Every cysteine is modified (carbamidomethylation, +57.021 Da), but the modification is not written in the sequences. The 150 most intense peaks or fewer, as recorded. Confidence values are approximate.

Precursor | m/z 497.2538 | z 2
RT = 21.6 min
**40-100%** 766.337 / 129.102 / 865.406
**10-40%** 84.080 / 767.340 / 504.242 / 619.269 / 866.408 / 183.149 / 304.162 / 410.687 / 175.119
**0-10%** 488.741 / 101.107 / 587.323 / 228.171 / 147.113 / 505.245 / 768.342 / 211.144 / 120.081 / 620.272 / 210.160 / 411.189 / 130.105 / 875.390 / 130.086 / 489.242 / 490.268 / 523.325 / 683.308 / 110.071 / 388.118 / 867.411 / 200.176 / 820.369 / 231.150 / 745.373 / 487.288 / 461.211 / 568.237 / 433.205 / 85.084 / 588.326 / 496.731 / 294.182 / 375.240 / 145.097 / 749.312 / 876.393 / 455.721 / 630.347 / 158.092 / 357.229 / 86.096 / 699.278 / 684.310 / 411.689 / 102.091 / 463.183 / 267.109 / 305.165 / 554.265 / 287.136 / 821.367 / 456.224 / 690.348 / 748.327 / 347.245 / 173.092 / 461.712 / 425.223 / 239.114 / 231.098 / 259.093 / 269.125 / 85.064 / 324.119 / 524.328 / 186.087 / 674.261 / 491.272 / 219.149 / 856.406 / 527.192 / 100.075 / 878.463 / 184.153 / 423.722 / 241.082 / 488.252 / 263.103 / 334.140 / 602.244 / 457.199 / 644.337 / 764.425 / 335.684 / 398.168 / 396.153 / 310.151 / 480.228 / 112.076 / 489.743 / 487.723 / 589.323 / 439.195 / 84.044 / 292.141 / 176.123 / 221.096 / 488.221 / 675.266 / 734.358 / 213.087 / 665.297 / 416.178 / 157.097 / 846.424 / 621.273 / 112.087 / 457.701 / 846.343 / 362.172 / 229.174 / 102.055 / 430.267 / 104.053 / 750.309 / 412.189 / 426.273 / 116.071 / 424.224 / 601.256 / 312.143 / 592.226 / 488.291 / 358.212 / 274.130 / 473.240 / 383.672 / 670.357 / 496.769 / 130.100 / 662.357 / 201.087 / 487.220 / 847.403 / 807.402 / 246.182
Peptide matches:
1. KVFDAEER 99%
Mods: none
Theoretical neutral mass: 992.4927 Da
Backbone bonds with an ion: 7 of 7
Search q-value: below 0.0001
Measured neutral mass: 992.493 Da
Order taken from the database: none
Fragment matches: 175.12 y1, 304.16 y2, 433.21 y3, 504.24 y4, 619.27 y5, 766.34 y6, 383.67 y6²⁺, 865.41 y7, 228.17 b2, 375.24 b3, 490.27 b4, 690.35 b6, 158.09 y1-NH3, 287.14 y2-NH3, 416.18 y3-NH3, 487.22 y4-NH3, 601.26 y5-H2O, 602.24 y5-NH3, 748.33 y6-H2O, 749.31 y6-NH3, 847.40 y7-H2O, 210.16 b2-H2O, 211.14 b2-NH3, 357.23 b3-H2O, 358.21 b3-NH3, 473.24 b4-NH3, 101.11 a1, 200.18 a2, 347.25 a3, 488.25 precursor-H2O²⁺, 488.74 precursor-NH3²⁺, 201.09 internal-AE, 231.10 internal-EE-CO, 241.08 internal-EE-H2O, 259.09 internal-EE, 263.10 internal-FD, 334.14 internal-FDA, 362.17 internal-VFD, 463.18 internal-FDAE, 84.04 imm E-H2O, 84.08 imm K-NH3, 102.06 imm E, 112.09 imm R-NH3, 120.08 imm F, 85.08 imm K-NH3 isotope, 176.12 y1 isotope, 229.17 b2 isotope, 305.17 y2 isotope, 489.24 precursor-NH3²⁺ isotope, 489.74 precursor-NH3²⁺ 2nd isotope, 491.27 b4 isotope, 505.25 y4 isotope, 620.27 y5 isotope, 621.27 y5 2nd isotope, 750.31 y6-NH3 isotope, 767.34 y6 isotope, 768.34 y6 2nd isotope, 866.41 y7 isotope, 867.41 y7 2nd isotope
Probable co-eluting peptide: ATHEEMFK, 2+, precursor 496.73. Ions: 147.11 y1, 173.09 b2, 294.18 y2, 310.15 b3, 425.22 y3, 439.20 b4, 554.27 y4, 568.24 b5, 683.31 y5, 699.28 b6, 820.37 y6, 846.34 b7

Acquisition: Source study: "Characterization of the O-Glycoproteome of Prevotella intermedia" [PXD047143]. The sample comes from Prevotella intermedia ATCC 25611 = DSM 20706. Sample conditions: strain: ATCC 25611. The protease used was trypsin. The mass spectrometer used for acquisition was Orbitrap Fusion Lumos.